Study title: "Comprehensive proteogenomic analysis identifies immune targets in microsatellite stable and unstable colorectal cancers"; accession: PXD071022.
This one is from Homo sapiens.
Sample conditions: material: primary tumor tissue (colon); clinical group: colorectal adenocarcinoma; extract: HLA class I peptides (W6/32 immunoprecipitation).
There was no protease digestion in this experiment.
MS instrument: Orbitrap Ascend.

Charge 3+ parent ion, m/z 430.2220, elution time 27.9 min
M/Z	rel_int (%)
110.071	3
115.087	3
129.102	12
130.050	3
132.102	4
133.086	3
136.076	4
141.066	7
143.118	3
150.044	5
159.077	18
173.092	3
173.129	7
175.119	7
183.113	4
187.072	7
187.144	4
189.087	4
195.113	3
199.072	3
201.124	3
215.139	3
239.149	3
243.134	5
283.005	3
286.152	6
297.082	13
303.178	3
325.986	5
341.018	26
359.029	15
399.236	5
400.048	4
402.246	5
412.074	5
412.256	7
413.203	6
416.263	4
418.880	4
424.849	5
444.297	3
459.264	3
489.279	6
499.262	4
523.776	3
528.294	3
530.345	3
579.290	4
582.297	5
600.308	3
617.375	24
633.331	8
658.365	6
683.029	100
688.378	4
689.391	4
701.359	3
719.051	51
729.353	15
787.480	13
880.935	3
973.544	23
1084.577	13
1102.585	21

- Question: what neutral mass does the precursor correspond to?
  1287.644 Da, found by subtracting 1.00728 from the m/z and multiplying the difference by 3.

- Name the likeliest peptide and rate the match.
  DAEGEGISKVQR (firm, 99%)

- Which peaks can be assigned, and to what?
  a2 at 159.08 | y1 at 175.12 | b2 at 187.07 | y2-NH3 at 286.15 | y2 at 303.18 | y3 at 402.25 | y4 at 530.35 | y5 at 617.38 | y7 at 787.48 | y9 at 973.54 | y10-H2O at 1084.58 | y10 at 1102.59

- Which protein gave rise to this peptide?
  Dedicator of cytokinesis protein 8 (DOCK8, Q8NF50), residues 1172 to 1183.

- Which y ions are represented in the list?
  y1, y2, y3, y4, y5, y7, y9 and y10.

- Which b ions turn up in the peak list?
  b2.

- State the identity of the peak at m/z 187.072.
  m/z 187.072 is assigned as b2, that is, the first 2 residues (DA), charge 1+.